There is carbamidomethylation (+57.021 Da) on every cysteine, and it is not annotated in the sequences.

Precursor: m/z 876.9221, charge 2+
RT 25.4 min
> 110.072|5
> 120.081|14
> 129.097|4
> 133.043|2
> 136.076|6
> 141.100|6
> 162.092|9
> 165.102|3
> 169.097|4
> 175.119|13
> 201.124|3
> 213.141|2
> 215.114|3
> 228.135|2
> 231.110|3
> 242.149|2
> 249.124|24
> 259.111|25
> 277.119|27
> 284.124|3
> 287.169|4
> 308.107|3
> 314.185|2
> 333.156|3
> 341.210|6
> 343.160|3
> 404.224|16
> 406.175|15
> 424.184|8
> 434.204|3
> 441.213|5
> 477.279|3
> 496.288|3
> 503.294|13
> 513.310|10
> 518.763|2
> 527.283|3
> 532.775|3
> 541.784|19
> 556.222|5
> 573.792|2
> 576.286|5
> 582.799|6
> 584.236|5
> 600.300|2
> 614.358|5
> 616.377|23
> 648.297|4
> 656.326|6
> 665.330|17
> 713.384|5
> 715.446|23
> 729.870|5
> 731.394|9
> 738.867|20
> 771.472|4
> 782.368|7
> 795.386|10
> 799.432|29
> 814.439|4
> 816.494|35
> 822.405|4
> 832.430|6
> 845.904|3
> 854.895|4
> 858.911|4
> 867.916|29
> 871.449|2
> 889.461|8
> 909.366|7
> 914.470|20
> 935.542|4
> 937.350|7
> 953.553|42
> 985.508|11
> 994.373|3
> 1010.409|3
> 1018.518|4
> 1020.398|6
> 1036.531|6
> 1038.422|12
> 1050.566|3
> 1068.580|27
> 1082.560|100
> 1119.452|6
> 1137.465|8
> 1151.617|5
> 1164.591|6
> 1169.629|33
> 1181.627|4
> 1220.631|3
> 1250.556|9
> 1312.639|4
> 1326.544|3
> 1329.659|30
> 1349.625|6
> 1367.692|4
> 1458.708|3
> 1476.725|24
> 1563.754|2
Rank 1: (+26)-YSFCTDHTVLVQTR (fair)
Precursor neutral mass: 1751.830 Da
Identified fragments: 175.119 -> y(1), 404.224 -> y(3), 503.294 -> y(4), 616.377 -> y(5), 715.446 -> y(6), 816.494 -> y(7), 953.553 -> y(8), 477.279 -> y(8) 2+, 1068.580 -> y(9), 1169.629 -> y(10), 1329.659 -> y(11), 665.330 -> y(11) 2+, 1476.725 -> y(12), 738.867 -> y(12) 2+, 1563.754 -> y(13), 277.119 -> b(2), 424.184 -> b(3), 937.350 -> b(7), 1137.465 -> b(9), 1250.556 -> b(10), 1349.625 -> b(11), 935.542 -> y(8)-H2O, 1050.566 -> y(9)-H2O, 1151.617 -> y(10)-H2O, 1312.639 -> y(11)-NH3, 656.326 -> y(11)-H2O 2+, 1458.708 -> y(12)-H2O, 259.111 -> b(2)-H2O, 406.175 -> b(3)-H2O, 1119.452 -> b(9)-H2O, 162.092 -> a(1), 249.124 -> a(2), 867.916 -> parent-H2O 2+, 201.124 -> int(TV), 228.135 -> int(VQ), 308.107 -> int(FC), 110.072 -> immonium H, 120.081 -> immonium F, 133.043 -> immonium C(cam), 136.076 -> immonium Y

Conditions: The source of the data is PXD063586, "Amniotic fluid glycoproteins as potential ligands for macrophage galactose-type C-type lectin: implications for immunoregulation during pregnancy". Organism: Homo sapiens. The sample: material: amniotic fluid. Digestion enzyme: trypsin. MS used: Orbitrap Exploris 480.